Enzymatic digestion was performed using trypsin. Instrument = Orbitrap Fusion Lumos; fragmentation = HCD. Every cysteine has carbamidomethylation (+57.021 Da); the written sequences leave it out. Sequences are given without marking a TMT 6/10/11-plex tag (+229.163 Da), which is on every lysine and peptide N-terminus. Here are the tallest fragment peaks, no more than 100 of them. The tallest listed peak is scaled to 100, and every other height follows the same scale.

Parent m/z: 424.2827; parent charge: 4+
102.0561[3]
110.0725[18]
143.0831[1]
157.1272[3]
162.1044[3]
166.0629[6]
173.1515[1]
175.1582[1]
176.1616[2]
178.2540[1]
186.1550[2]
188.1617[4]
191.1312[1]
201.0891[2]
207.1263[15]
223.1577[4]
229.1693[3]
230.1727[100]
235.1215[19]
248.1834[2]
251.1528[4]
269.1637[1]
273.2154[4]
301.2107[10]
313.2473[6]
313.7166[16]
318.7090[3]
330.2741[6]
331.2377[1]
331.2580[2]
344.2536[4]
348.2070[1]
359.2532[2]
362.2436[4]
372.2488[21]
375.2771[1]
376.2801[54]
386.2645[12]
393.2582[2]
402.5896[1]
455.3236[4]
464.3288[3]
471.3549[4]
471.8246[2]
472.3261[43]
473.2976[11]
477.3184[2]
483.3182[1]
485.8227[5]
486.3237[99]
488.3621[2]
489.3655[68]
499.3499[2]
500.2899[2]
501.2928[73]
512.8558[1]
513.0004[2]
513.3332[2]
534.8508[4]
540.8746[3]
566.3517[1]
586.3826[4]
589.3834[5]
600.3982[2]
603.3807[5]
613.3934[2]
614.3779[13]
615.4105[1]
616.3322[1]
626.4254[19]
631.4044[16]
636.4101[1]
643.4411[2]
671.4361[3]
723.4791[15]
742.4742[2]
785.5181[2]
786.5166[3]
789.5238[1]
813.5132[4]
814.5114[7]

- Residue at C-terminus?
  It is lysine (K).

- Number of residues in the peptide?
  The peptide has 9 residues.

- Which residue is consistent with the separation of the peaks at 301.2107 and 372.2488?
  The spacing comes out at 71.0381. That corresponds to alanine (A), residue mass 71.0371.

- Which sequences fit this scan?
  1. AAELKPHLK 99%

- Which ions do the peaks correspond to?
    376.28 y1
  489.37 y2
  626.43 y3
  313.72 y3^2
  723.48 y4
  362.24 y4^2
  540.87 y5^2
  301.21 b1
  372.25 b2
  501.29 b3
  614.38 b4
  486.32 b5^2
  534.85 b6^2
  603.38 b7^2
  402.59 b7^3
  359.25 y1-NH3
  471.35 y2-H2O
  477.32 b5-H2O^2
  273.22 a1
  344.25 a2
  473.30 a3
  586.38 a4
  201.09 int AE
  207.13 int PH-CO
  223.16 int HL-CO
  235.12 int PH
  251.15 int HL
  348.21 int PHL
  455.32 int KP
  600.40 int ELK
  671.44 int AELK
  102.06 E immonium
  110.07 H immonium
  230.17 tag ion

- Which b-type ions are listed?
  b1, b2, b3, b4, b5, b6 and b7.

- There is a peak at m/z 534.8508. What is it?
  The ion b6^2 accounts for m/z 534.8508: the first 6 residues (AAELKP), charge 2+.

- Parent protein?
  Uncharacterized protein (Dhaf_4438, B8FVP1), residues 136 to 144.